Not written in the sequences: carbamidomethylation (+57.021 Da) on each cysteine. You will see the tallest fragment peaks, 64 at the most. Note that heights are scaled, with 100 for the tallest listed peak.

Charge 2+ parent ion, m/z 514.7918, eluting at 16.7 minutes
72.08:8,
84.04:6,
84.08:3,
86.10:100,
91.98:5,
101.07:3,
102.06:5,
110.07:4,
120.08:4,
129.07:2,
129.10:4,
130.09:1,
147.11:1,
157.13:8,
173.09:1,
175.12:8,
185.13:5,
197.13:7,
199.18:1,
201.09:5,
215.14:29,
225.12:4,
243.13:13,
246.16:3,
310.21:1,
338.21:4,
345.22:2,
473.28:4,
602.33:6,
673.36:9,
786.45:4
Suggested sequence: ELIAEQVAR [99%]
Modified residues: none
Elemental formula: C44H77N13O15
Precursor mass error: +2.8 ppm
Intensity explained: 87%
Bonds covered: 7 of 8
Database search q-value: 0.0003
Protein: Heme utilization cystosolic carrier protein HutX (hutX, A0AAW4B5D2)
Precursor neutral mass: 1027.569 Da
Order not fixed by the main ion series: E1-L2
Identified fragments: 72.08 Imm-V | 84.04 Imm-E-H2O | 86.10 Imm-L/I | 101.07 Imm-Q | 102.06 a1 | 157.13 internal-IA-CO | 173.09 internal-AE-CO | 175.12 y1 | 185.13 internal-IA | 201.09 internal-AE | 215.14 a2 | 225.12 b2-H2O | 243.13 b2 | 246.16 y2 | 338.21 b3-H2O | 345.22 y3 | 473.28 y4 | 602.33 y5 | 673.36 y6 | 786.45 y7

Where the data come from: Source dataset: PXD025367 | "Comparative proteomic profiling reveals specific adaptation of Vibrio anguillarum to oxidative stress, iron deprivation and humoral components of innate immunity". The sample comes from Vibrio anguillarum. Digested with trypsin. MS/MS on Q Exactive, fragmentation by HCD.